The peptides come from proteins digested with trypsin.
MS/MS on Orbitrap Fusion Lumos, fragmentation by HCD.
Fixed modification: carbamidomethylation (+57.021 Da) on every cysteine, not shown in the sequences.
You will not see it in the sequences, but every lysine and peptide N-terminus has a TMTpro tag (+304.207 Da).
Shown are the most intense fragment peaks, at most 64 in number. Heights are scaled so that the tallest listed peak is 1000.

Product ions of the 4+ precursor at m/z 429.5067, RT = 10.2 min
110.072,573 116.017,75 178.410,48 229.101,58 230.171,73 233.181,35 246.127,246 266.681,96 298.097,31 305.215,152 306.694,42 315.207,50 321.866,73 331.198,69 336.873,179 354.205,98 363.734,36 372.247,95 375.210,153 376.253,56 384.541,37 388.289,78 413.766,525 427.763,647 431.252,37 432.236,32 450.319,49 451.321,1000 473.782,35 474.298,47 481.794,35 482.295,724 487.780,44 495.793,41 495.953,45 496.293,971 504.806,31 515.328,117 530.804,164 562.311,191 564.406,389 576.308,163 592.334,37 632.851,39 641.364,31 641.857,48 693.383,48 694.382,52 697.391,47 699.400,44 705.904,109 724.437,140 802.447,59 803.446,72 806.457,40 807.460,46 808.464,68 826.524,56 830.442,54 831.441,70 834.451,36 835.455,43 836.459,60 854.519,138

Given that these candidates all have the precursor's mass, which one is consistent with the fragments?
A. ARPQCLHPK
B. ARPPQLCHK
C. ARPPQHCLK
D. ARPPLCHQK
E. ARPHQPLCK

(C)
Compare the matched b and y ions: 6 for A, 10 for B, 16 for C, 7 for D and 9 for E.

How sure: near certain
Labelled peaks:
  110.072 immonium H
  266.681 b(2)++
  298.097 internal HC
  305.215 intact tag
  306.694 b(3)-NH3++
  315.207 b(3)++
  331.198 b(6)+++
  354.205 y(3)-NH3++
  363.734 b(4)++
  376.253 b(1)
  384.541 b(7)+++
  427.763 b(5)++
  431.252 y(4)++
  451.321 y(1)
  487.780 b(6)-NH3++
  496.293 b(6)++
  515.328 b(2)-NH3
  564.406 y(2)
  576.308 b(7)++
  592.334 y(7)++
  632.851 b(8)++
  724.437 y(3)
  826.524 a(5)
  854.519 b(5)